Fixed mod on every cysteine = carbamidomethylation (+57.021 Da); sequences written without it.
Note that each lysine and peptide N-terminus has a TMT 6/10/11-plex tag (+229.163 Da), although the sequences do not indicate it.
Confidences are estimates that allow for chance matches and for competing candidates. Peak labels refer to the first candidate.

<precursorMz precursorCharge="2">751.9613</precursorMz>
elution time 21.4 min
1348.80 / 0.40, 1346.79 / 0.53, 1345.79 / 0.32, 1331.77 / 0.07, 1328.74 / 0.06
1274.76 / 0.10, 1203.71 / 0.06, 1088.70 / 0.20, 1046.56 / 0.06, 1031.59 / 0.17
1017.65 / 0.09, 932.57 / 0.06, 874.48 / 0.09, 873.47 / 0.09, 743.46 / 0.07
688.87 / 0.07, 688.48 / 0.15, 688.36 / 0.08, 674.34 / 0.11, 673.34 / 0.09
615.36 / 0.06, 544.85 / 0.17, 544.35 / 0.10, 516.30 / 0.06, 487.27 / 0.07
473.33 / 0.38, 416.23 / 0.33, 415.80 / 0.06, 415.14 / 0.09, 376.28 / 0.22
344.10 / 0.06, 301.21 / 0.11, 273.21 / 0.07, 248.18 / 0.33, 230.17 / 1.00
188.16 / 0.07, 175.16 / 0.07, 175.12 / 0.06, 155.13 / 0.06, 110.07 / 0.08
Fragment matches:
y1 +K: 376.28
y2 +P: 473.33
y6(2+): 544.35
b1 +A: 301.21
b2 +D: 416.23
b3 +A: 487.27
b5 +GE: 673.34
a1: 273.21
precursor-NH3(2+): 743.46
int. AGEK: 615.36
cleaved tag: 230.17
Hits:
#1 ADAGEKPK 0.99
Modified residues: only the fixed ones | Calculated mass: 1501.9073 Da | Cleavages seen: 6 of 7 | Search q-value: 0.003 | Measured neutral mass: 1501.908 Da | Residues the ladder does not order: G4-E5

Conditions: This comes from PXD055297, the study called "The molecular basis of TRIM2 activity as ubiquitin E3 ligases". Organisms in this study: Homo sapiens and Mus musculus. Conditions of this sample: method: TMT isobaric labelling, high pH reversed-phase fractionation, nanoLC-MS/MS DDA; fraction: fraction 11. Proteolytic enzyme: trypsin. The data were collected using HCD fragmentation.